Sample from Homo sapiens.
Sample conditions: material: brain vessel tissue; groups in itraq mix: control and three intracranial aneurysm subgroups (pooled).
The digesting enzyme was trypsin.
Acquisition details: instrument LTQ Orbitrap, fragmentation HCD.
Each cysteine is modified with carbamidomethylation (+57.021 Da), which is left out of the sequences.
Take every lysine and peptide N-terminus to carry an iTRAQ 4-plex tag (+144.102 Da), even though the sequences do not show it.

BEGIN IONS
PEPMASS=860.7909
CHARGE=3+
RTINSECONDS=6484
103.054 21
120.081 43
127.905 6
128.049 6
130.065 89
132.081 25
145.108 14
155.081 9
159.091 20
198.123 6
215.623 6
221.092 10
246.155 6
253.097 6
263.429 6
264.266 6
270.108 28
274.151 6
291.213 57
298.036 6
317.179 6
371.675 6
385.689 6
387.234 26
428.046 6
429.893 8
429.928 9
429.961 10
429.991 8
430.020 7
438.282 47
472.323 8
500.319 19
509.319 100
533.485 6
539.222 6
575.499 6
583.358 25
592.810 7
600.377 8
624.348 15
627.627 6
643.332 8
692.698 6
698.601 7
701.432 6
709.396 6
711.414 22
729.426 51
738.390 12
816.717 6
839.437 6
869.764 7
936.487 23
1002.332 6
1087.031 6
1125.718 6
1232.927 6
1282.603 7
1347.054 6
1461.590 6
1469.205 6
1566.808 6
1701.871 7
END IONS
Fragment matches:
120.081,imm F
145.108,cleaved tag
155.081,internal PG
159.091,imm W
246.155,a1
270.108,internal PGD
274.151,b1
291.213,y1
387.234,b2
438.282,y2
472.323,a3
500.319,b3
509.319,y3
583.358,b4-H2O
624.348,y4
701.432,a5
711.414,b5-H2O
729.426,b5
738.390,y5
839.437,y6
936.487,y7
Interpretation: ELLTQPGDWTLFVPTNDAFK (almost certain, 99%)
Mods: only the fixed ones; Chemical formula: C115[13C]6H182N26[15N]2O34; Calculated monoisotopic mass: 2579.3515 Da; Share of listed intensity explained: 58%; From protein: Periostin (POSTN, Q15063); Protein's organism: Homo sapiens; Residues whose order the peaks leave open: T4-Q5, P6-V13